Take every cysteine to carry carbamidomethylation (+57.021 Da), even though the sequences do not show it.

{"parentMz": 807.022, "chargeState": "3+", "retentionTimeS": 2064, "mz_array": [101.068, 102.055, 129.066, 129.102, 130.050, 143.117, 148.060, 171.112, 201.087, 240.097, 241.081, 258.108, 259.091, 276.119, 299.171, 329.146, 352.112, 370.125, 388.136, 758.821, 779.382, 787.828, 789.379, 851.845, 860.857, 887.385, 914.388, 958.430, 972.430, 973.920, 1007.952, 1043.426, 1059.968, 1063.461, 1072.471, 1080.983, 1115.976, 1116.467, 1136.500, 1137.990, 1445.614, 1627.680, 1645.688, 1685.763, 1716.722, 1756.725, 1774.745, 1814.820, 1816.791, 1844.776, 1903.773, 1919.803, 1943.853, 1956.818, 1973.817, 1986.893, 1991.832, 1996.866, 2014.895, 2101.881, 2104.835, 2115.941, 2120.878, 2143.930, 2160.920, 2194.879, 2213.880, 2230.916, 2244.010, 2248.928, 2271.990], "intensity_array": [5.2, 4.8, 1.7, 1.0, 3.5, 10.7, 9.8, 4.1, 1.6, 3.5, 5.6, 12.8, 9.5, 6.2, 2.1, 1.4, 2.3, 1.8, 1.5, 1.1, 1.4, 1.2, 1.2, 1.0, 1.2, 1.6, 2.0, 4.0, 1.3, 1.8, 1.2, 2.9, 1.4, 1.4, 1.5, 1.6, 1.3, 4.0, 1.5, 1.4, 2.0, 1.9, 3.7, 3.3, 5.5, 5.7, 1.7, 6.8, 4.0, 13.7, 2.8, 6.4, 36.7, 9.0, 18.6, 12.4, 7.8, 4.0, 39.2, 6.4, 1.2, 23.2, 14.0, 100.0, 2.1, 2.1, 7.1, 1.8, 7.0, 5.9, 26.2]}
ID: GLQEAAEERESAREEEEAEQE [99%]
Monoisotopic mass: 2418.0419 Da
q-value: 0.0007
Protein match: Neurosecretory protein VGF (VGF, O15240)
Protein positions: 350-370
Observed mass: 2418.044 Da
Annotated peaks:
148.060: y1 +E
276.119: y2 +Q
860.857: y14++
1991.832: y17 +AAE
2120.878: y18 +E
2248.928: y19 +Q
171.112: b2 +GL
299.171: b3 +Q
1685.763: b15
1814.820: b16 +E
1943.853: b17 +E
972.430: b17++
2014.895: b18 +A
1007.952: b18++
2143.930: b19 +E
1072.471: b19++
2271.990: b20 +Q
1136.500: b20++
130.050: y1-H2O
258.108: y2-H2O
259.091: y2-NH3
388.136: y3-NH3
787.828: y13-NH3++
1903.773: y16-NH3
1973.817: y17-H2O
2230.916: y19-H2O
1115.976: y19-H2O++
1116.467: y19-NH3++
1996.866: b18-H2O
1063.461: b19-H2O++
143.117: a2
1986.893: a18
2115.941: a19
2244.010: a20
201.087: internal EA
329.146: internal QEA
102.055: imm(E)

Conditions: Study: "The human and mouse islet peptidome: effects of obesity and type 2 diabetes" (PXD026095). Organisms in this study: Homo sapiens and Mus musculus. The peptides were analyzed without enzymatic digestion. Mass spectrometer used: Q Exactive.